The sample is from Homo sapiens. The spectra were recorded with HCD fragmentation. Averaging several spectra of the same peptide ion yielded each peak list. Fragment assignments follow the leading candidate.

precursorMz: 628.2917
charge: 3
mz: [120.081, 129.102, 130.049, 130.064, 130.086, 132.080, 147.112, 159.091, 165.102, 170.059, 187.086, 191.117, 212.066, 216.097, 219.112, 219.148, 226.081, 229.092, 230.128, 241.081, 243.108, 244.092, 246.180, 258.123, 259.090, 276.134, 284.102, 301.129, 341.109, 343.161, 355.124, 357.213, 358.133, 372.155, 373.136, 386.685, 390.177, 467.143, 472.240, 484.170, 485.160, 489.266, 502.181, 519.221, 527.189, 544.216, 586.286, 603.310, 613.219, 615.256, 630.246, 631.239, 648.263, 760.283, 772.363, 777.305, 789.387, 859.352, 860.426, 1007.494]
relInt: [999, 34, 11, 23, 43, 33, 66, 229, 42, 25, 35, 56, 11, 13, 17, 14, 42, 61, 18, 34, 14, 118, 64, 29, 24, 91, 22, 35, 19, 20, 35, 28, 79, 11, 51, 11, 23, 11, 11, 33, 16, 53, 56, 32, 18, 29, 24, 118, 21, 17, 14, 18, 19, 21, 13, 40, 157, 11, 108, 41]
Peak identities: immonium F at 120.081, y1-H2O at 129.102, y1-NH3 at 130.086, y1 at 147.112, immonium W at 159.091, int. FA-CO at 191.117, int. NE-CO at 216.097, int. FA at 219.112, int. NE-H2O at 226.081, int. NN at 229.092, int. EE-H2O at 241.081, int. QN at 243.108, int. NE at 244.092, y2 at 246.180, b2-H2O at 258.123, int. EE at 259.090, b2 at 276.134, int. WN at 301.129, int. NEV at 343.161, int. NEE-H2O at 355.124, y3-H2O at 357.213, int. NNE at 358.133, int. QNE at 372.155, int. NEE at 373.136, y6-NH3++ at 386.685, b3 at 390.177, y4-NH3 at 472.240, y4 at 489.266, int. NEEE at 502.181, b4 at 519.221, int. WNNE at 544.216, y5-NH3 at 586.286, y5 at 603.310, b5-H2O at 630.246, b5-NH3 at 631.239, b5 at 648.263, b6-NH3 at 760.283, y6-NH3 at 772.363, b6 at 777.305, y6 at 789.387, b7-NH3 at 859.352, y7 at 860.426, y8 at 1007.494
Suggested sequence: FQNEEEVFAWNNEVK
Chance of being right: 0.99
Formula: C85H119N21O28 | Share of listed intensity explained: 89%